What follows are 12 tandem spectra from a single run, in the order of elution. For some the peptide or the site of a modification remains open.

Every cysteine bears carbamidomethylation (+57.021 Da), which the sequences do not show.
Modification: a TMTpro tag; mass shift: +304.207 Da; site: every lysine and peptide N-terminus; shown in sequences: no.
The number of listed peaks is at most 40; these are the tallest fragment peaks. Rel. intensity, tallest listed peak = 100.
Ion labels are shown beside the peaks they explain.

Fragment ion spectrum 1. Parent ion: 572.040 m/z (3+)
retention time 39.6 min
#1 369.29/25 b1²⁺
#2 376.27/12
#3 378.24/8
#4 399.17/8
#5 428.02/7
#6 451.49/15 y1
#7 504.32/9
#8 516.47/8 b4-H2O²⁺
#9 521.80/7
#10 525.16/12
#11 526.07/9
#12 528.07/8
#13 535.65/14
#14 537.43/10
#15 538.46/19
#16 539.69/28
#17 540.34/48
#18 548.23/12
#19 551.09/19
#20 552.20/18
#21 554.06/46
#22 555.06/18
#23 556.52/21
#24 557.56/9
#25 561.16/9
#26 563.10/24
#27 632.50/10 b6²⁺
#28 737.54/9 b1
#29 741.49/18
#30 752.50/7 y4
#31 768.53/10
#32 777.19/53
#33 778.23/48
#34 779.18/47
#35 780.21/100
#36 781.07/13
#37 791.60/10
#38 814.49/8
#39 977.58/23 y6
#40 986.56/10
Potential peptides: {"KPQSLTK": "90%"}

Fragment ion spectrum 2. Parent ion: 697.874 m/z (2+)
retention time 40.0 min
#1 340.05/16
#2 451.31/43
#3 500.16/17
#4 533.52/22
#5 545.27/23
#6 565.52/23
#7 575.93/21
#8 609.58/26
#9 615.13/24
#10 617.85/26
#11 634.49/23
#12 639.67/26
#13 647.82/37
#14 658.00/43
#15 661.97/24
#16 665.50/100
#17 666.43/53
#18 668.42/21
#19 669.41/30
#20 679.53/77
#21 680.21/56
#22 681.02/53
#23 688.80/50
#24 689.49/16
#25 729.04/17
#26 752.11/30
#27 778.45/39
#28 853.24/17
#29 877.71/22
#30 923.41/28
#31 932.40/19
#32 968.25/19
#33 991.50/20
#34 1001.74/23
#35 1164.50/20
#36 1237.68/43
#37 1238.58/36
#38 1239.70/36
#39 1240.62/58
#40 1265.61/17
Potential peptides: no reliable match

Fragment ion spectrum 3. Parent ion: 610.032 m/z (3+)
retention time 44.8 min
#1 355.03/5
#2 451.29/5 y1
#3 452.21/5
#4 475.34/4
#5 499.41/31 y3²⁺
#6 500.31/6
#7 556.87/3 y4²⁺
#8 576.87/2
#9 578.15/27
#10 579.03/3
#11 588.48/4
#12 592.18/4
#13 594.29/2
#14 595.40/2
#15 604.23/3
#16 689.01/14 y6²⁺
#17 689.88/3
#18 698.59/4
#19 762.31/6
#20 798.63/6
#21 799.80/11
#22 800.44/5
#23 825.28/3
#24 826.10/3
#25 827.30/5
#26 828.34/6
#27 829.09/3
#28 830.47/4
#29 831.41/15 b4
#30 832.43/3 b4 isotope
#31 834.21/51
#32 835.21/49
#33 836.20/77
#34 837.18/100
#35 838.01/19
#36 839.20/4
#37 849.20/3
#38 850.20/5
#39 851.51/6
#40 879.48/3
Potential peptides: {"FYTDNKK": "90%"}

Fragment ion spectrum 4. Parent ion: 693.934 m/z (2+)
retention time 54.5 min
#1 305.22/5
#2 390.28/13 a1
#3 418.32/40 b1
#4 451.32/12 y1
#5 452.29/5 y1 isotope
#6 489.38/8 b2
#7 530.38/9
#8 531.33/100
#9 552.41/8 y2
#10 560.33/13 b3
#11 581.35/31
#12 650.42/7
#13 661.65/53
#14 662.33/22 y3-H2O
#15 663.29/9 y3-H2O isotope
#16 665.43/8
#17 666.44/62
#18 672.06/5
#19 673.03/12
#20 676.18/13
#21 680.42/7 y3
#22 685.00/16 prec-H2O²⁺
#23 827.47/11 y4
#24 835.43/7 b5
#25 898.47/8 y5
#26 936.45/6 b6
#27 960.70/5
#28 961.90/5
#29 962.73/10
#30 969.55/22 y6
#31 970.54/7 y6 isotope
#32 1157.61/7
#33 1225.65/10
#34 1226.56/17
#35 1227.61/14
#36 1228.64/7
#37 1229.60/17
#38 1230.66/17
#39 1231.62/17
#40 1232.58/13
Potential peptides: {"IAAFQTK": "99%"}

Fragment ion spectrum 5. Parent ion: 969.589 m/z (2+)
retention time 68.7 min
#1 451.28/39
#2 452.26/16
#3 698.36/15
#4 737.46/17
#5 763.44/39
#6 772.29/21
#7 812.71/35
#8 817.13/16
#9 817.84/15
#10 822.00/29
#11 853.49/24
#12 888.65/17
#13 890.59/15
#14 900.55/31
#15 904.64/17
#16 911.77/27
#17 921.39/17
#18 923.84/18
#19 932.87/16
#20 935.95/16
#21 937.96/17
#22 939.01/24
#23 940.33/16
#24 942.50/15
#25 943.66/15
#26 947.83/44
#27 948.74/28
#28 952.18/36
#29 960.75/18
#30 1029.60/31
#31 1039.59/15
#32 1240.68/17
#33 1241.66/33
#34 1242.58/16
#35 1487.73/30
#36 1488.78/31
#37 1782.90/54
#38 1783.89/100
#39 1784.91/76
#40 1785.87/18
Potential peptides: no peptide assigned

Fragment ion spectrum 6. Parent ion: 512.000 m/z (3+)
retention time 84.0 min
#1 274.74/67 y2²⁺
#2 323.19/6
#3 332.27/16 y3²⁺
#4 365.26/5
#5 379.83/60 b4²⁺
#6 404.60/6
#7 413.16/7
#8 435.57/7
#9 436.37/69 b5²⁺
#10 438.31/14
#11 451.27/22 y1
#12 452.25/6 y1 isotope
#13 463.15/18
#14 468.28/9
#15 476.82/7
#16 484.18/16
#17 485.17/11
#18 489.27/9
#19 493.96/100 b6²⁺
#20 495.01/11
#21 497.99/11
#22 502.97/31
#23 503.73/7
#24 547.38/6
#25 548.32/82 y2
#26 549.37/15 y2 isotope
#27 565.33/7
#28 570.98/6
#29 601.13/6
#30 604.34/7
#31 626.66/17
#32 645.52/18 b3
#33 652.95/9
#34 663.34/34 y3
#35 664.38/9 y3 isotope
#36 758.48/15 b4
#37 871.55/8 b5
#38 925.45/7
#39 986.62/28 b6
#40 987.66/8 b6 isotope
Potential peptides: {"LLNILDPK": "85%"}

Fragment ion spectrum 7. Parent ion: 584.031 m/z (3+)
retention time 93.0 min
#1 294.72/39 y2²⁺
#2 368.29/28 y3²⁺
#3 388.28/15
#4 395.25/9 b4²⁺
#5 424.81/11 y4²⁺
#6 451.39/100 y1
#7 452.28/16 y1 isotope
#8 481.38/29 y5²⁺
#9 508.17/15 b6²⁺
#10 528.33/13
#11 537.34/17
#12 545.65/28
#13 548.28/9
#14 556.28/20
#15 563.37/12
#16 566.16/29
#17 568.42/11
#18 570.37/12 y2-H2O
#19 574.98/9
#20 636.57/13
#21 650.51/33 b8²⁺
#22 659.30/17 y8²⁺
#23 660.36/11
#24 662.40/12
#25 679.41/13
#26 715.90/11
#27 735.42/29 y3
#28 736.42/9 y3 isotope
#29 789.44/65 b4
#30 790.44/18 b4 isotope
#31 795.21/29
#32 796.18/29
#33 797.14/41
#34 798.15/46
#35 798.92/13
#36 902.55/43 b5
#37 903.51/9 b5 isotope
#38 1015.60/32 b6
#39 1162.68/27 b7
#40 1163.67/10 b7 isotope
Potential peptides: {"EIIELLFHK": "99%"}

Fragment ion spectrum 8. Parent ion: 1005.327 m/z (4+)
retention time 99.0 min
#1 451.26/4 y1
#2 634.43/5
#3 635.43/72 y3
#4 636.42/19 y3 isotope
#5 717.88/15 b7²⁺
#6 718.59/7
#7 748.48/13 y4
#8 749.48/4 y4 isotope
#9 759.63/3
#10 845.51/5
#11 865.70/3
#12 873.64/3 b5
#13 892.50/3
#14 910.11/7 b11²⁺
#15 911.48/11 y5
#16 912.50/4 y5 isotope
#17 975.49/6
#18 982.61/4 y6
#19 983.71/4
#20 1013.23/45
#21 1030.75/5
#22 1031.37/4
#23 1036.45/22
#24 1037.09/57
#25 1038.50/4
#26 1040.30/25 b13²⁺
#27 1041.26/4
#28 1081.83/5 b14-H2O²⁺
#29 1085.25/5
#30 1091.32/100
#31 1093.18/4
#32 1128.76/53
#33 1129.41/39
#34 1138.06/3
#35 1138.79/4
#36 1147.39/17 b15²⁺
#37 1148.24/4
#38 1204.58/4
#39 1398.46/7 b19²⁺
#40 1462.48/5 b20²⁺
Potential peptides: {"ILITQEKPSAEFITLNDCLQLAYLPSK": "99%"}

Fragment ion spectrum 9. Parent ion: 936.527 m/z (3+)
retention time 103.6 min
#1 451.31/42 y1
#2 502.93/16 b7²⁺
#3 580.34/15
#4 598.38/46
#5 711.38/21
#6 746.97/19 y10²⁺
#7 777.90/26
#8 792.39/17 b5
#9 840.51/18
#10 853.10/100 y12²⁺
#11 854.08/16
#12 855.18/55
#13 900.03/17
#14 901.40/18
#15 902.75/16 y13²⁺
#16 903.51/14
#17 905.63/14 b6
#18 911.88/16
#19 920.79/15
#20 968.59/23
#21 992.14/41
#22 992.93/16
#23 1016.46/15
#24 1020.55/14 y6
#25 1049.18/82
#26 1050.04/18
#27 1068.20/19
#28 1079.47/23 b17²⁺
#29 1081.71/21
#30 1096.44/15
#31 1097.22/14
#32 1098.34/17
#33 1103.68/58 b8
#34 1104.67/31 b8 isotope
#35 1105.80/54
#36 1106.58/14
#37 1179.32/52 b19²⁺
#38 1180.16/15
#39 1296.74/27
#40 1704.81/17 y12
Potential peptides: {"AFLVGIVVPDPEVM(+15.99)PSWAQK": "90%"}

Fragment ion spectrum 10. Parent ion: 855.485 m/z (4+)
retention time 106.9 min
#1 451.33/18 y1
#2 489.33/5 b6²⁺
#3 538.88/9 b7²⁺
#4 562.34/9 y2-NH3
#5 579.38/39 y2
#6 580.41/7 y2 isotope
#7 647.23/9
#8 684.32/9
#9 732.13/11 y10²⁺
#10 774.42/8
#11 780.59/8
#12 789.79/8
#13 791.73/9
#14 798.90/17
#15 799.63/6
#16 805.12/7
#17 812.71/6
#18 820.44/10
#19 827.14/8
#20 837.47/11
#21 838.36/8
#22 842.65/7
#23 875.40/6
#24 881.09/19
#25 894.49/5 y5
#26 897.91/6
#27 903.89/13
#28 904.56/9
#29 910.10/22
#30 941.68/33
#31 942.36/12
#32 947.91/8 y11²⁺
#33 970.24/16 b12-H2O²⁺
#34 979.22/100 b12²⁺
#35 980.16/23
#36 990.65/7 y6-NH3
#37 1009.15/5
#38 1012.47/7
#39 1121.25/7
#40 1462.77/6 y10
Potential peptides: {"DTLVMLVVDM(+15.99)SKPWTALDSLQK": "55%", "DTLVM(+15.99)LVVDMSKPWTALDSLQK": "5%"}

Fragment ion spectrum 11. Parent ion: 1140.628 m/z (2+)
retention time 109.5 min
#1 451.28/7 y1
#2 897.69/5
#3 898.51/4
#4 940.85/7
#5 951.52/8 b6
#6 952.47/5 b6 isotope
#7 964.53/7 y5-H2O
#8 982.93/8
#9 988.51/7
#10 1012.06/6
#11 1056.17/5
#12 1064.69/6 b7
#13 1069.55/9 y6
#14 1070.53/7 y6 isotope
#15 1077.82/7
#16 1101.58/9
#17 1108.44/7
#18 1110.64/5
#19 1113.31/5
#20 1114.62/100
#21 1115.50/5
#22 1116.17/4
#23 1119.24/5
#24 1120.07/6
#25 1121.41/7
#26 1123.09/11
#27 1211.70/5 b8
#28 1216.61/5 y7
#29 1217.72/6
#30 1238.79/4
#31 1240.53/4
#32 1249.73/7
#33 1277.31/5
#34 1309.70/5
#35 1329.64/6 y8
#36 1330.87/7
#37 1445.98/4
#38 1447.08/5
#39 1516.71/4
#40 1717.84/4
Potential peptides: {"LLSFADLFSCEELK": "90%"}

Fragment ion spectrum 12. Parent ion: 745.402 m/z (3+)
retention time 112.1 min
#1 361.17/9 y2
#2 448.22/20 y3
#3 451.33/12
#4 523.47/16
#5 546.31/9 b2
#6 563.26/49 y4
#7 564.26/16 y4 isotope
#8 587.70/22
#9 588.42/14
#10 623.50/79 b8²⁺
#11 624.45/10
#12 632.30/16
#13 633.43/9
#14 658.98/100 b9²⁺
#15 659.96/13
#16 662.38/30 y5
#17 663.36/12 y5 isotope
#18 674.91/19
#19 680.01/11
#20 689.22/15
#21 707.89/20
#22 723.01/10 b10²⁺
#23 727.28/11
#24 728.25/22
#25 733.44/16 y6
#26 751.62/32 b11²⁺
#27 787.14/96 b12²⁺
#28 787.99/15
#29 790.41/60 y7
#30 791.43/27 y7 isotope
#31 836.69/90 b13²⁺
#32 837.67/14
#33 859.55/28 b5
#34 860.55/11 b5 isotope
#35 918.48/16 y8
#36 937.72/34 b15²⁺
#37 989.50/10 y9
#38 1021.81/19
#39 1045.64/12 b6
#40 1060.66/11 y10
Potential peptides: {"QLSLLWEAAQGAVDSWR": "99%"}

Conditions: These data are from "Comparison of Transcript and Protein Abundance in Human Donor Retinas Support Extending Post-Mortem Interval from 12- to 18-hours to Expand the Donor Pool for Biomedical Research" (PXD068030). The specimen is from Homo sapiens. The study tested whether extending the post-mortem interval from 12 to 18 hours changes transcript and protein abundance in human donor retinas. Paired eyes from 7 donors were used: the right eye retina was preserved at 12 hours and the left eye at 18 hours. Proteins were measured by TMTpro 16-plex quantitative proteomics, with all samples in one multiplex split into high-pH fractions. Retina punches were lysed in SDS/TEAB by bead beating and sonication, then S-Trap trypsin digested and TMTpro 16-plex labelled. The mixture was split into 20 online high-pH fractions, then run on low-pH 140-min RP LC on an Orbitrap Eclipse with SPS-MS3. Sample conditions: material: retina (macular punch inferior to fovea); mixed in multiplex: post-mortem interval 12 h and 18 h, 7 donors; fraction: high pH fraction 35% acetonitrile. Peptides were produced with trypsin as the protease. MS/MS on Orbitrap Eclipse, fragmentation by CID. Low-resolution MS/MS; allow 0.5 m/z on fragment masses.